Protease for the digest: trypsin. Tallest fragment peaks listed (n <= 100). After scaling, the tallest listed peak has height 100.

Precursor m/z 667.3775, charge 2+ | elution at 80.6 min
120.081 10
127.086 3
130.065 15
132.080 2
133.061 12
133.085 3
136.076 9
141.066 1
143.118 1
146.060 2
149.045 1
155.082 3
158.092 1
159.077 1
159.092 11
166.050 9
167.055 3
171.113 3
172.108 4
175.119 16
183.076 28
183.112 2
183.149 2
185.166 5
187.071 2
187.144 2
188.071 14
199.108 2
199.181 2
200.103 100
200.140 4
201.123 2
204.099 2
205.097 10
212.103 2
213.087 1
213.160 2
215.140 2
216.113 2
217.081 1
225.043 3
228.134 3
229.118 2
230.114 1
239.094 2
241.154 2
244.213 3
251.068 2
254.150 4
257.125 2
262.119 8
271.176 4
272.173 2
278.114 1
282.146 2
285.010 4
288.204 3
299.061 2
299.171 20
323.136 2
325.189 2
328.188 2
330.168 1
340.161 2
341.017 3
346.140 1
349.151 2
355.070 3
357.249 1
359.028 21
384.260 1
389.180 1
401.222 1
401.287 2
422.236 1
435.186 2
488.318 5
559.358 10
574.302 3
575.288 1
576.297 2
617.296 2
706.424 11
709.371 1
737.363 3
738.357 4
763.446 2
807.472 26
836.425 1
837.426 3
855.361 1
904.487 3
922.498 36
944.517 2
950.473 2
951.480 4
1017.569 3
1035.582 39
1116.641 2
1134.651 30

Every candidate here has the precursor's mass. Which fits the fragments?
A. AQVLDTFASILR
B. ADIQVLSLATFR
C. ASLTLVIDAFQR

Answer: A
Matched b and y ions stand at 12 for A, 3 for B and 2 for C.

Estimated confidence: very strong
Fragment ions: 175.119 y1+ +R; 288.204 y2+ +L; 401.287 y3+ +I; 488.318 y4+ +S; 559.358 y5+ +A; 706.424 y6+ +F; 807.472 y7+ +T; 922.498 y8+ +D; 1035.582 y9+ +L; 1134.651 y10+ +V; 200.103 b2+ +AQ; 299.171 b3+ +V; 158.092 y1-NH3+; 384.260 y3-NH3+; 904.487 y8-H2O+; 1017.569 y9-H2O+; 1116.641 y10-H2O+; 183.076 b2-NH3+; 282.146 b3-NH3+; 172.108 a2+; 271.176 a3+; 141.066 AS-H2O internal; 159.077 AS internal; 183.112 SI-H2O internal; 185.166 VL-CO internal; 200.140 QV-CO internal; 201.123 SI internal; 213.160 VL internal; 217.081 DT internal; 228.134 QV internal; 229.118 LD internal; 328.188 VLD internal; 330.168 LDT internal; 435.186 DTFA internal; 120.081 Imm-F